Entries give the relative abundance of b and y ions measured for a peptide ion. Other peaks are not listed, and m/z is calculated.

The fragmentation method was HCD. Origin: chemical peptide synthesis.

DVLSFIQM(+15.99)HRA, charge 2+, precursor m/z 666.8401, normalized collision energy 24
559.792:100 [y9 2+]|658.309:74 [y5]|503.250:62 [y8 2+]|1005.493:48 [y8]|215.103:47 [b2]|771.393:39 [y6]|622.316:34 [b10 2+]|328.187:28 [b3]|
918.461:28 [y7]|544.266:25 [b9 2+]|415.219:19 [b4]|459.734:17 [y7 2+]|383.215:16 [y3]|530.250:16 [y4]|609.327:16 [y10 2+]|246.156:14 [y2]|
1118.578:11 [y9]|675.371:9 [b6]|562.287:7 [b5]|1087.524:5 [b9]|386.200:3 [y6 2+]|950.465:3 [b8]|803.430:2 [b7]

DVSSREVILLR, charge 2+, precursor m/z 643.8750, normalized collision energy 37
586.362:100 [y10 2+]|175.119:84 [y1]|886.463:28 [b8]|742.482:22 [y6]|999.547:22 [b9]|215.103:21 [b2]|773.379:19 [b7]|514.371:16 [y4]|
401.287:12 [y3]|674.310:10 [b6]|1112.631:10 [b10]|288.203:9 [y2]|536.827:9 [y9 2+]|493.311:6 [y8 2+]|545.268:6 [b5]|302.135:4 [b3]|
449.795:3 [y7 2+]|387.193:1 [b7 2+]|443.735:1 [b8 2+]

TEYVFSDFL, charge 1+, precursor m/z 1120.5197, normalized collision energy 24
842.357:100 [b7]|989.425:95 [b8]|628.298:87 [y5]|493.229:83 [b4]|640.298:70 [b5]|394.161:61 [b3]|890.429:28 [y7]|231.098:9 [b2]|
481.229:6 [y4]|279.170:4 [y2]